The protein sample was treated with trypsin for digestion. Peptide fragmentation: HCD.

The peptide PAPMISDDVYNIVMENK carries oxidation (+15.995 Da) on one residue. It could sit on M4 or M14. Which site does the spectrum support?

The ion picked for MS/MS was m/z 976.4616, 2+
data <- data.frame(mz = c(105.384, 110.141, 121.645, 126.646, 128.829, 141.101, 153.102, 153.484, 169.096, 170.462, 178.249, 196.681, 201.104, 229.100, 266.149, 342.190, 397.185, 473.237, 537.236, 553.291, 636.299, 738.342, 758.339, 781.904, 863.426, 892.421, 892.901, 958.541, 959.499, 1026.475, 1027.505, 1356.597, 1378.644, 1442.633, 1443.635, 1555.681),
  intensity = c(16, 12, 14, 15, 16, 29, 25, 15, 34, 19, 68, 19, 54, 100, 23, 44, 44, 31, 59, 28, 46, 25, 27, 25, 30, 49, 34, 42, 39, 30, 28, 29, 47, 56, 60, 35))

Modification site M14, peptide PAPMISDDVYNIVM(ox)ENK. For y4 at 537.236, y5 at 636.299 and y12 at 1442.633, M14 gives a match and placement on M4 gives none.

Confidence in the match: very high
Peak annotations: a2 141.101, b2 169.096, b3 266.149, b4 397.185, y4-CH4SO 473.237, y4 537.236, y5 636.299, y7 863.426, y15++ 892.421, y8 1026.475, y12-CH4SO 1378.644, y12 1442.633, y12 isotope 1443.635